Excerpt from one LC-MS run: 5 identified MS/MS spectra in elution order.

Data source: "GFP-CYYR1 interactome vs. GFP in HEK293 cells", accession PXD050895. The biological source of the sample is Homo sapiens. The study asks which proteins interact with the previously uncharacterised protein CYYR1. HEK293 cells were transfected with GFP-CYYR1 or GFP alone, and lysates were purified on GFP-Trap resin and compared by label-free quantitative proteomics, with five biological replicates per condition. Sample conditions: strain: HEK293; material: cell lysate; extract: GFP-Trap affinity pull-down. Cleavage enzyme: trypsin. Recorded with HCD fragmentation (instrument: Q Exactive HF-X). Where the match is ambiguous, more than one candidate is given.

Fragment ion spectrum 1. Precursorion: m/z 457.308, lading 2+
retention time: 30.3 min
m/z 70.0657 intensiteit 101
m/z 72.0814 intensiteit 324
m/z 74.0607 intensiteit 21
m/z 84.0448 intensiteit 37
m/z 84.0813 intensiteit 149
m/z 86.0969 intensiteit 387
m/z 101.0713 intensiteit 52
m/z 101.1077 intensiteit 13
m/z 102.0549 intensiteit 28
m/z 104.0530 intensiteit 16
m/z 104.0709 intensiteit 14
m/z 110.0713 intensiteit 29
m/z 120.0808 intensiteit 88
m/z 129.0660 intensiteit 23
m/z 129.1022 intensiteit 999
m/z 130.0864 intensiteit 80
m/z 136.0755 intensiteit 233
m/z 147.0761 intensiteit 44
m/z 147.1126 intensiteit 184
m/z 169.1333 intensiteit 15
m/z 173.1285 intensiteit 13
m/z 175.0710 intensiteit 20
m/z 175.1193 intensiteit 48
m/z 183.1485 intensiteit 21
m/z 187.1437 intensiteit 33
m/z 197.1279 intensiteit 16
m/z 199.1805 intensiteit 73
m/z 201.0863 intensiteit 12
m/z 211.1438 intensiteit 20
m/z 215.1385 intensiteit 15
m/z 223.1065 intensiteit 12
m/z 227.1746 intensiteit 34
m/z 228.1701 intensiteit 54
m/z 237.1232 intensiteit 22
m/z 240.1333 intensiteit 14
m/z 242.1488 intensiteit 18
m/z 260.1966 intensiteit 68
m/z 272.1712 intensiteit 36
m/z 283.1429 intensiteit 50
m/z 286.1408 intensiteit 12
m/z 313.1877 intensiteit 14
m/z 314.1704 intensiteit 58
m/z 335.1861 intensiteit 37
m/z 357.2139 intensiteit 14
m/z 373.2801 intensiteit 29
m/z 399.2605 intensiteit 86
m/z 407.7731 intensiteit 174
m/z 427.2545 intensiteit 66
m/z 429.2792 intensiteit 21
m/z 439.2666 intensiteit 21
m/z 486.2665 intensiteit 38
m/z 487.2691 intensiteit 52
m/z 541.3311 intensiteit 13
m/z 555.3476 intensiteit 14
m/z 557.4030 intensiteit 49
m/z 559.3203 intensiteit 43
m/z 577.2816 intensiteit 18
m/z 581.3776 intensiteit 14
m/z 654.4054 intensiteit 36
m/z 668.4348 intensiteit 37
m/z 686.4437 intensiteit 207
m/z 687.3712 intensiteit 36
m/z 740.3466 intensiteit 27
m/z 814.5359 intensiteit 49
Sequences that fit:
- VKEALLIK | 99%
Marked peaks: 129.1022 -> y1-H2O, 86.0969 -> immonium L/I, 72.0814 -> immonium V, 686.4437 -> y6, 147.1126 -> y1, 407.7731 -> y7^2, 84.0813 -> immonium K-NH3, 399.2605 -> y7-NH3^2, 130.0864 -> y1-NH3, 260.1966 -> y2, 427.2545 -> internal-EALL, 314.1704 -> internal-EAL, 228.1701 -> b2, 814.5359 -> y7, 557.4030 -> y5, 84.0448 -> immonium E-H2O, 668.4348 -> y6-H2O, 373.2801 -> y3, 102.0549 -> immonium E, 211.1438 -> b2-NH3, 357.2139 -> b3, 101.1077 -> immonium K, 541.3311 -> b5

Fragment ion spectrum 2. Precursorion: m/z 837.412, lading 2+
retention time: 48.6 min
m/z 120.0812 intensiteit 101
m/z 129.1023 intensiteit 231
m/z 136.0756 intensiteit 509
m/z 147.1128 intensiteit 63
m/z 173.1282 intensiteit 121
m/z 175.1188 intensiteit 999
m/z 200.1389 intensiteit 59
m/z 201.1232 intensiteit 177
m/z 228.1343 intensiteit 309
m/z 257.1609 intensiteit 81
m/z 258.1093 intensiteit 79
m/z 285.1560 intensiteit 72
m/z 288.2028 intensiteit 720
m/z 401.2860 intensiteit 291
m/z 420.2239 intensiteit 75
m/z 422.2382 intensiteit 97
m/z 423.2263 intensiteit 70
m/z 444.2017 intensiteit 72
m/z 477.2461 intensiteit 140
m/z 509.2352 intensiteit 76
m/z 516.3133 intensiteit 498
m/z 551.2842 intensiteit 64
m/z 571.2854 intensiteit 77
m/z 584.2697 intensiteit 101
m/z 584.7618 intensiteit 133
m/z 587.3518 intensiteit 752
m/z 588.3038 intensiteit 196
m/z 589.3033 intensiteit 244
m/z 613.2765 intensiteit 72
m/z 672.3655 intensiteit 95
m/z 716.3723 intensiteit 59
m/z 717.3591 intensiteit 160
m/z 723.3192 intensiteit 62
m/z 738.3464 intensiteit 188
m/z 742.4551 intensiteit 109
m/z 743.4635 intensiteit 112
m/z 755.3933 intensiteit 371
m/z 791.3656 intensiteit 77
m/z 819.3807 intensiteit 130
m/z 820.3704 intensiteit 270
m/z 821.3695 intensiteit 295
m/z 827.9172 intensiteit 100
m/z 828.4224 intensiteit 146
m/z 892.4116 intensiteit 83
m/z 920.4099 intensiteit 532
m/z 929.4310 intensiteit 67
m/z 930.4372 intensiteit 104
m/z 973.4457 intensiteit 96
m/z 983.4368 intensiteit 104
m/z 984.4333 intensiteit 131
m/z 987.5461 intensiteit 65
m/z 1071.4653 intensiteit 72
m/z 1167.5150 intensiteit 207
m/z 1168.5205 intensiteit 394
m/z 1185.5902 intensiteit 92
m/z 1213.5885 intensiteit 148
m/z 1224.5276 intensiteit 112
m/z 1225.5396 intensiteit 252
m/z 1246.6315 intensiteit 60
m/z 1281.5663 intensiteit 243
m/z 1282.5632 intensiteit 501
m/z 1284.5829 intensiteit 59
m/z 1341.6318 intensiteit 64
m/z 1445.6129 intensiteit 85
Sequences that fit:
- KSSGEIVYCGQVFEK | 90%
Marked peaks: 136.0756 -> immonium Y, 129.1023 -> y1-H2O, 828.4224 -> prec-H2O^2, 120.0812 -> immonium F, 973.4457 -> y8, 1185.5902 -> y10, 285.1560 -> b3-H2O, 423.2263 -> y3, 147.1128 -> y1

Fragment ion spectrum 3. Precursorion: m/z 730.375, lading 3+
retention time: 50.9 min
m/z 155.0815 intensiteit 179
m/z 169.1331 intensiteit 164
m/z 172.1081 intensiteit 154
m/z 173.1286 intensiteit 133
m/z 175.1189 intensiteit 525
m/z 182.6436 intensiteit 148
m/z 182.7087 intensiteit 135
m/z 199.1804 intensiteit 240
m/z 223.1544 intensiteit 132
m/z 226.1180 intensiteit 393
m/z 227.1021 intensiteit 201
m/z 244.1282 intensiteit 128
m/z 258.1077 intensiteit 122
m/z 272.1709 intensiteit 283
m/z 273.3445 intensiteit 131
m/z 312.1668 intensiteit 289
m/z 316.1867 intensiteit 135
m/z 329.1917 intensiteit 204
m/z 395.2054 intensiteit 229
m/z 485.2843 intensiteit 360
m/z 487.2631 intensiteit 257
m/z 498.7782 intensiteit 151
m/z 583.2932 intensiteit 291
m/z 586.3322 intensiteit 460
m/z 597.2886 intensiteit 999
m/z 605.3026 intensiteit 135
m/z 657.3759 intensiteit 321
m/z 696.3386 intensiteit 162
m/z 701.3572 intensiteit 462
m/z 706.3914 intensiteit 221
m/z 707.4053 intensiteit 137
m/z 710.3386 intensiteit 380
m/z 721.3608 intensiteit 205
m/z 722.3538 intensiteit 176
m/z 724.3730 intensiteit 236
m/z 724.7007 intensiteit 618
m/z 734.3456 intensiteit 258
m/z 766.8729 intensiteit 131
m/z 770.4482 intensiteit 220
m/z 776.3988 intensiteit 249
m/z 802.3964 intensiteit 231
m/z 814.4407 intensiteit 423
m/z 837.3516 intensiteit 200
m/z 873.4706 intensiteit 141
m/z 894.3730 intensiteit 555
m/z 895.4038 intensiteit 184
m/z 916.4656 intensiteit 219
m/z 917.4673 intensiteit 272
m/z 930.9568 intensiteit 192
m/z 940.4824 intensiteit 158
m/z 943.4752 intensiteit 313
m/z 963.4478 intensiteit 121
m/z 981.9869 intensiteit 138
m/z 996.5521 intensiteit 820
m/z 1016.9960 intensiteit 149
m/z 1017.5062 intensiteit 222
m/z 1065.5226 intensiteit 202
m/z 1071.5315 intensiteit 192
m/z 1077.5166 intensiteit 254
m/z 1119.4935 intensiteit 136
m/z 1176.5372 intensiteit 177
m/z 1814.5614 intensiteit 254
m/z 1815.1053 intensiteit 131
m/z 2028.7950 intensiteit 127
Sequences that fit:
- RAFREEFGAEPELAVSAPGR | 90%
Marked peaks: 597.2886 -> b10^2, 996.5521 -> y10, 724.7007 -> prec-NH3^3, 175.1189 -> y1, 586.3322 -> y6, 226.1180 -> internal-APG, 710.3386 -> b12^2, 657.3759 -> y7, 312.1668 -> y3-NH3, 487.2631 -> y5, 724.3730 -> prec-H2O^3, 802.3964 -> b14^2, 395.2054 -> b6^2, 1017.5062 -> y19^2 isotope, 770.4482 -> y8, 329.1917 -> y3, 227.1021 -> internal-EP, 930.9568 -> b17^2, 155.0815 -> internal-PG, 1176.5372 -> b10-NH3, 498.7782 -> y10^2, 1016.9960 -> y19^2, 766.8729 -> b13^2, 258.1077 -> internal-GAE
Probable co-eluting peptide: YRDVAECGPQQELDLNSPR (3+), giving 272.1709 -> y2, 605.3026 -> b5, 701.3572 -> y6, 734.3456 -> b6, 814.4407 -> y7, 837.3516 -> b7, 894.3730 -> b8, 1119.4935 -> b10

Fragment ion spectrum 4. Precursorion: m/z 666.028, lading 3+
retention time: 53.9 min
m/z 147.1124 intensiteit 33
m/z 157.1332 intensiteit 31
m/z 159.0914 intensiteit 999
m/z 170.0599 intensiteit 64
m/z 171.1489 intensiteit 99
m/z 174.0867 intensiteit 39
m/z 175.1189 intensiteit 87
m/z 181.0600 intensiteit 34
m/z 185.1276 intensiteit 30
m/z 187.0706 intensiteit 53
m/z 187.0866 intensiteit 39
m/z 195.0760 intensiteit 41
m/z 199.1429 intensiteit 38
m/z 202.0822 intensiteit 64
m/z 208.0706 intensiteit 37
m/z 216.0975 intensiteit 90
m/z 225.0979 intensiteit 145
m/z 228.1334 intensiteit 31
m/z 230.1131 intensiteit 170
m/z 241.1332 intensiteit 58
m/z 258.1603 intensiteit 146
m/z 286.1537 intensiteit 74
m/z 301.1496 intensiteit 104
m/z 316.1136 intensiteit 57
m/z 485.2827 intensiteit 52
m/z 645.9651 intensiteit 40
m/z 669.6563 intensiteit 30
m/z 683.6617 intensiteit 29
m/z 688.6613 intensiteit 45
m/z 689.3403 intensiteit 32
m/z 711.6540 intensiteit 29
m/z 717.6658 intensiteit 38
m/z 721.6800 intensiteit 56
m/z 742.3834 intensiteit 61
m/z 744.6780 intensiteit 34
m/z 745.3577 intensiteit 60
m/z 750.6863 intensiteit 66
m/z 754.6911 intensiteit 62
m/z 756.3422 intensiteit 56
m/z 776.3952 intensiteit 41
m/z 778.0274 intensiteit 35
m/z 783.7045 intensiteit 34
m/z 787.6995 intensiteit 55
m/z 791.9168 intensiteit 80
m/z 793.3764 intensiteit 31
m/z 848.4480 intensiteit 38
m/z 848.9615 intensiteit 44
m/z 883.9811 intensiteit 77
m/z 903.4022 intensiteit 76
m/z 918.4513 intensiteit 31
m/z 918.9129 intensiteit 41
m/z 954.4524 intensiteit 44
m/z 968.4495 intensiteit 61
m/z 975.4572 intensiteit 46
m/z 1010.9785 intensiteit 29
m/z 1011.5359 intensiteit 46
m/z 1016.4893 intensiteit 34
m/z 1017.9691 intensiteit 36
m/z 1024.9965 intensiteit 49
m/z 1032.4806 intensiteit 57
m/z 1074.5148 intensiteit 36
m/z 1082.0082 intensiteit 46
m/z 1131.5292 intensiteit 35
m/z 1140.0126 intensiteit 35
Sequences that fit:
- TQAIVCQQLDLTHLKER | 90%
Marked peaks: 230.1131 -> b2, 301.1496 -> b3, 175.1189 -> y1, 791.9168 -> y13^2, 883.9811 -> y15^2, 286.1537 -> y2-H2O, 742.3834 -> y12^2, 848.4480 -> y14^2

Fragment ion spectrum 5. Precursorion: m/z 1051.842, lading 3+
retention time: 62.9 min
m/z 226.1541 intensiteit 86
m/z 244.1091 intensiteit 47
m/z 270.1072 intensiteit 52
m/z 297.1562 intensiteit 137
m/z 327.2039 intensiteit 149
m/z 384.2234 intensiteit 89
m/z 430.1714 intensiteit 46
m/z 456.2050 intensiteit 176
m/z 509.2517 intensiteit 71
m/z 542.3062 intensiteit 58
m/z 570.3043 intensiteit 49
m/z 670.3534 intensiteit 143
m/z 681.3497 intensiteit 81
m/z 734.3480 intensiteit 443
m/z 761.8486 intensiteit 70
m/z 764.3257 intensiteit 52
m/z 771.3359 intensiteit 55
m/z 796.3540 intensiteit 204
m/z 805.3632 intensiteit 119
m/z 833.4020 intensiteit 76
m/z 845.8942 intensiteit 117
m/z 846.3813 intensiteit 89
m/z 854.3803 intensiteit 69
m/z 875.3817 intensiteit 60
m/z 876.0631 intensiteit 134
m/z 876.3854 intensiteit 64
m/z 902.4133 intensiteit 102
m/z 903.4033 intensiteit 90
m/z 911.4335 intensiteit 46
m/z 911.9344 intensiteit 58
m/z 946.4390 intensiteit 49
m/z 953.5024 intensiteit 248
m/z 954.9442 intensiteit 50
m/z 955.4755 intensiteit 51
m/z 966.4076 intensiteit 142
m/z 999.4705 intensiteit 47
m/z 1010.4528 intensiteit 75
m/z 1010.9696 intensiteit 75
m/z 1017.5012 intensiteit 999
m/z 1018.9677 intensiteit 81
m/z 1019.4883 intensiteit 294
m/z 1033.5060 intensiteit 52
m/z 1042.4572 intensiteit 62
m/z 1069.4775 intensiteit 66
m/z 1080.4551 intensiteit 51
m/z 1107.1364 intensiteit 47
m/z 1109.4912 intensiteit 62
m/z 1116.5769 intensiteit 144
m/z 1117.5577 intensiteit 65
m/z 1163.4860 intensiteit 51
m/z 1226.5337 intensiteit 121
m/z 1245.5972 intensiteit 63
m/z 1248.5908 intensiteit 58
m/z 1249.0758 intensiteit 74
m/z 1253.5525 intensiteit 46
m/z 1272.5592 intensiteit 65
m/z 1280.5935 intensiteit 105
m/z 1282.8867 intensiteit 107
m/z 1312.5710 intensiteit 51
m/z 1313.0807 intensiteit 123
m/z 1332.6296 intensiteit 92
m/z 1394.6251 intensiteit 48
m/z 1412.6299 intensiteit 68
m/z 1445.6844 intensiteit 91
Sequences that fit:
- VSGPDPKPGSNCSPAQSVLSEVPSVPTNGM[Oxidation]AK | 90%
Marked peaks: 1017.5012 -> y10, 734.3480 -> y7, 1019.4883 -> b21^2, 953.5024 -> y10-CH4SO, 796.3540 -> b17-H2O^2, 456.2050 -> b5, 1116.5769 -> y11, 1226.5337 -> b13, 805.3632 -> b17^2, 845.8942 -> b18-H2O^2, 902.4133 -> b19-H2O^2, 1332.6296 -> y13, 903.4033 -> y9-NH3, 846.3813 -> b18-NH3^2, 226.1541 -> internal-PK, 681.3497 -> b7, 833.4020 -> y8, 1010.4528 -> b21-H2O^2, 1010.9696 -> b21-NH3^2, 509.2517 -> y10^2, 761.8486 -> b16^2, 1117.5577 -> b23^2, 1245.5972 -> y12, 911.9344 -> b19^2 isotope, 270.1072 -> internal-GPD, 955.4755 -> y19-H2O^2, 954.9442 -> b20^2, 946.4390 -> b20-NH3^2, 1394.6251 -> b15, 999.4705 -> y10-H2O, 911.4335 -> b19^2